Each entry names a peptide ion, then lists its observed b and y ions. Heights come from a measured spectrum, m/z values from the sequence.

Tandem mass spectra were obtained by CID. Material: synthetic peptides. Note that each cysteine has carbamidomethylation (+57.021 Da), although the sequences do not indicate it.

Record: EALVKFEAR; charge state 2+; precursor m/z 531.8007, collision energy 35
> 201.087:16 "b2"
> 246.156:74 "y2"
> 314.171:32 "b3"
> 325.685:11 "y5^2"
> 375.199:21 "y3"
> 413.239:11 "b4"
> 431.761:47 "y7^2"
> 467.279:42 "y8^2"
> 650.362:100 "y5"
> 749.430:47 "y6"
> 817.445:58 "b7"
> 862.515:11 "y7"

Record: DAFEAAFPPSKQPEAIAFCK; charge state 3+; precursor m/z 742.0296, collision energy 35
> 227.610:2 "y3^2"
> 263.128:1 "y4^2"
> 307.143:5 "y2"
> 334.140:5 "b3"
> 355.189:2 "y6^2"
> 419.710:2 "y7^2"
> 454.212:21 "y3"
> 463.182:7 "b4"
> 468.236:70 "y8^2"
> 525.249:36 "y4"
> 532.266:5 "y9^2"
> 534.219:18 "b5"
> 581.282:12 "b11^2"
> 596.313:10 "y10^2"
> 605.257:40 "b6"
> 638.333:22 "y5"
> 639.829:14 "y11^2"
> 645.312:30 "b12^2"
> 688.356:23 "y12^2"
> 693.838:17 "b13^2"
> 709.370:46 "y6"
> 736.882:6 "y13^2"
> 752.325:50 "b7"
> 758.359:7 "b14^2"
> 793.878:34 "b15^2"
> 810.416:87 "y14^2"
> 838.413:18 "y7"
> 845.935:64 "y15^2"
> 849.378:7 "b8"
> 850.420:35 "b16^2"
> 881.453:54 "y16^2"
> 885.938:18 "b17^2"
> 935.466:100 "y8"
> 946.430:37 "b9"
> 959.473:10 "b18^2"
> 1019.509:17 "y18^2"
> 1033.463:8 "b10"
> 1039.488:10 "b19^2"
> 1063.524:9 "y9"
> 1161.557:5 "b11"
> 1191.619:2 "y10"
> 1289.616:25 "b12"

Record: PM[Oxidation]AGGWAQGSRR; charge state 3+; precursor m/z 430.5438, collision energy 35
> 175.119:3 "y1"
> 245.095:14 "b2"
> 302.170:1 "y5^2"
> 316.133:3 "b3"
> 337.688:3 "y6^2"
> 418.252:1 "y3"
> 459.239:5 "y8^2"
> 475.274:3 "y4"
> 487.749:20 "y9^2"
> 523.268:100 "y10^2"
> 558.256:4 "b11^2"
> 596.786:58 "y11^2"
> 616.255:3 "b6"